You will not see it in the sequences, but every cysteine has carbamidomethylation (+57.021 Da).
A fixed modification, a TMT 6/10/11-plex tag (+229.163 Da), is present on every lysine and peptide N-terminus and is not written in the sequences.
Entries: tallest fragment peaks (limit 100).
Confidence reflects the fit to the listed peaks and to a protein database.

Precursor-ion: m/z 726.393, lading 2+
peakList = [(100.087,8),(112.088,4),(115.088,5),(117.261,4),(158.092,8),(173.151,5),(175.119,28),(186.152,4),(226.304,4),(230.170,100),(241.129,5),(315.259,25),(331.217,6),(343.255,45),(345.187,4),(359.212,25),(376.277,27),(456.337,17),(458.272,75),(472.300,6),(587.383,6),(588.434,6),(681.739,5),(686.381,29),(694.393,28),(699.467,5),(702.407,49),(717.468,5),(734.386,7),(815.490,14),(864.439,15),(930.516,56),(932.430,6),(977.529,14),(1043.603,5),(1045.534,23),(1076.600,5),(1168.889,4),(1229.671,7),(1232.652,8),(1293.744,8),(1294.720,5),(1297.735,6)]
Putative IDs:
1. LLMDLDISM(+15.99)R (prob. 99%)
Chemical formula: C59[13C]4H111N14[15N]O19S2; Explained intensity: 72%; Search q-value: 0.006; From protein: Dual specificity mitogen-activated protein kinase kinase 6 (MAP2K6, P52564); Protein positions: 96-105; Neutral mass: 1450.771 Da; Order not fixed by the main ion series: S8-M9
Annotation:
230.170,intact tag
458.272,y4-CH4SO
930.516,b6
702.407,b4
343.255,b1
686.381,y6-CH4SO
694.393,precursor-CH4SO++
175.119,y1
315.259,a1
1045.534,y9-CH4SO
456.337,b2
815.490,b5
158.092,y1-NH3
587.383,b3
1043.603,b7
345.187,y3-CH4SO
112.088,Imm-R-NH3

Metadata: The sample analysed here came from Homo sapiens. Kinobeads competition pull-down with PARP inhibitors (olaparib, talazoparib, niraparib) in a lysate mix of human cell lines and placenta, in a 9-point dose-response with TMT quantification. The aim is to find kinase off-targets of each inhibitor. Sample conditions: material: lysate mix of HEK293, K-562, HepG2 cells and placenta; method: kinobeads pull-down, TMT labelled. Enzyme used for proteolysis: trypsin.